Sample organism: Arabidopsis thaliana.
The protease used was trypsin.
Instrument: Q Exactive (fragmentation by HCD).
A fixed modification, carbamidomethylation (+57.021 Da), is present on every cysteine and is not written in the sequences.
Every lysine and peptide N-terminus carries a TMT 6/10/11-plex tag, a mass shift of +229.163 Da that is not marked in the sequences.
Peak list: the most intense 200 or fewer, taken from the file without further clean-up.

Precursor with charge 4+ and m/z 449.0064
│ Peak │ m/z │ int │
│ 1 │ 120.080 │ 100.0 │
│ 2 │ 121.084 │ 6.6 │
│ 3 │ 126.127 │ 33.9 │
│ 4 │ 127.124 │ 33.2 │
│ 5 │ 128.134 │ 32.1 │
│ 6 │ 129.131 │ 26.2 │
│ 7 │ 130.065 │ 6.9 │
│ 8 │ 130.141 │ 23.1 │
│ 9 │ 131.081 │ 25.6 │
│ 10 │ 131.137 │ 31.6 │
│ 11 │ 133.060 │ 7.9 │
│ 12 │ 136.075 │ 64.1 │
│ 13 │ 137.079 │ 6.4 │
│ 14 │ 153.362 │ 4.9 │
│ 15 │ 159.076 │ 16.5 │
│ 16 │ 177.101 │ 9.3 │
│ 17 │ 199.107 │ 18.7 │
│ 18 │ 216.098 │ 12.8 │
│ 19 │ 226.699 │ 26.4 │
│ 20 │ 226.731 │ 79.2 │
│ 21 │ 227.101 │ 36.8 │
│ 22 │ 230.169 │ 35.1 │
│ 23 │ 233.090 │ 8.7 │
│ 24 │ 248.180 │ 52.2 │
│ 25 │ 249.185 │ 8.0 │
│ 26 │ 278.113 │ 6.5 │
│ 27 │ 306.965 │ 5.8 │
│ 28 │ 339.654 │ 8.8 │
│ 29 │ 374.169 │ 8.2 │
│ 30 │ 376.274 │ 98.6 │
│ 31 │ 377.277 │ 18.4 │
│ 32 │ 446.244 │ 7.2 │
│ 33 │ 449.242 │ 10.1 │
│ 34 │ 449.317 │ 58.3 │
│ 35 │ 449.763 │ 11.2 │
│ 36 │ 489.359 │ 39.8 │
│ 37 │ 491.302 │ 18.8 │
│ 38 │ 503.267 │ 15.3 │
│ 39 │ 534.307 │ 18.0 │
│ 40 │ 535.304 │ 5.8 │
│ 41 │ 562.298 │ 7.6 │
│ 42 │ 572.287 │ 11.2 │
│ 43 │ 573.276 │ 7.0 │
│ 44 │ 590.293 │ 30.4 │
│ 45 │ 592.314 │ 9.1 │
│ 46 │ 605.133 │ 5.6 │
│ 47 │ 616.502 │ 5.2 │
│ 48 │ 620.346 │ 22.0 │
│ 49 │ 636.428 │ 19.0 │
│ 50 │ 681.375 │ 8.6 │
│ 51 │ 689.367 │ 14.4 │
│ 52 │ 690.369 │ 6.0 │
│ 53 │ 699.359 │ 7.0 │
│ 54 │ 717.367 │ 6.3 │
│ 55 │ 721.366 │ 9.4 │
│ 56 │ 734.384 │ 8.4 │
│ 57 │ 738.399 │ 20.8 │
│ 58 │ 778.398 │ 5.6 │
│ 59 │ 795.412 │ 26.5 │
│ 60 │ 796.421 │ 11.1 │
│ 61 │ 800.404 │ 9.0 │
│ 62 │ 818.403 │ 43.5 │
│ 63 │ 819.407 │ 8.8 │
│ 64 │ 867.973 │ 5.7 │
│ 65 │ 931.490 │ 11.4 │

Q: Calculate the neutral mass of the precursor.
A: 1791.996 Da = 4 × (m/z − 1.00728).

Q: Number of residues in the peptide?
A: 12 amino acid residues.

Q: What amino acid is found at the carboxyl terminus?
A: K (lysine).

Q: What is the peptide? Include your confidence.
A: ESGSVEIPEFLK
Confidence in the match: 0.99

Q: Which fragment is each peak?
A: imm F (120.080), imm F 13C (121.084), reporter (126.127), reporter (127.124), reporter (128.134), reporter (129.131), reporter (130.141), reporter (131.137), int PE-CO (199.107), int PE (227.101), tag ion (230.169), int PEF (374.169), y1 (376.274), y1 13C (377.277), b2 (446.244), y2 (489.359), b3 (503.267), a4 (562.298), b4-H2O (572.287), b4 (590.293), y3 (636.428), b5 (689.367), b5 13C (690.369), b6-H2O (800.404), b6 (818.403), b6 13C (819.407), b7 (931.490)

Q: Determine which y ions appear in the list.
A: y1, y2 and y3.